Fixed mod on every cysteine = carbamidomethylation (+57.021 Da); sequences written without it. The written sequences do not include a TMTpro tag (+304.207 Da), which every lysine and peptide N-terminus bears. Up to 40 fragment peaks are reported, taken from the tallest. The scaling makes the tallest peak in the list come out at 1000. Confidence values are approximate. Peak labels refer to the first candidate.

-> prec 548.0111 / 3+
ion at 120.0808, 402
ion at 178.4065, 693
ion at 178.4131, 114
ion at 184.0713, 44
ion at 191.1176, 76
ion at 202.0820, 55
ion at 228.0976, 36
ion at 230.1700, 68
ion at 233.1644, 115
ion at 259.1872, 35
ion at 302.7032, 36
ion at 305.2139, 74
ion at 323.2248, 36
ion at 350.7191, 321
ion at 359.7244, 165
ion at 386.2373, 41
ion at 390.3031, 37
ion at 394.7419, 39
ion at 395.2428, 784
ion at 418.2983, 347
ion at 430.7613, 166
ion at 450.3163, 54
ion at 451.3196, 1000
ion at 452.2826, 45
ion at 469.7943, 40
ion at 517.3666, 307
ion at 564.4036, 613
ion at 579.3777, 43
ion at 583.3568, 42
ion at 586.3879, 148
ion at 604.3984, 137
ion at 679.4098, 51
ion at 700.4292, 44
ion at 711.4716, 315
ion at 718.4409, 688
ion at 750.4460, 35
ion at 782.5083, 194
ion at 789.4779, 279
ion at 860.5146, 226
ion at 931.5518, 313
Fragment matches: y1 +K (451.3196), y2 +L (564.4036), y3 +F (711.4716), y4 +A (782.5083), b1 +I (418.2983), b2 +V (517.3666), b3 +S (604.3984), b4 +N (718.4409), b5 +A (789.4779), b6 +A (860.5146), b7 +A (931.5518), b3-H2O (586.3879), b4-H2O (700.4292), a1 (390.3031), SN-H2O internal (184.0713), SN internal (202.0820), Imm-F (120.0808), cleaved tag (305.2139)
Ranked matches:
- IVSNAAAFLK, 99%
PTMs: only the fixed ones | Chemical formula: C64[13C]14H130N14[15N]4O19 | Explained intensity: 63% | Bonds covered: 9 of 9 | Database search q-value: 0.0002 | Order not shown by the fragments: none

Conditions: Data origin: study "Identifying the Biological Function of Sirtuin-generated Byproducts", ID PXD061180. The sample comes from Homo sapiens. Experimental condition: strain: HCT116; material: cell lysate; extract: soluble fraction after 48-58 °C heat gradient; multiplexed treatments: water control, O-acetyl-ADP-ribose, ADP-ribose, nicotinamide, NAD, AMP (1 mM each). Enzyme: trypsin. Instrument and fragmentation method: Orbitrap Fusion Lumos, HCD.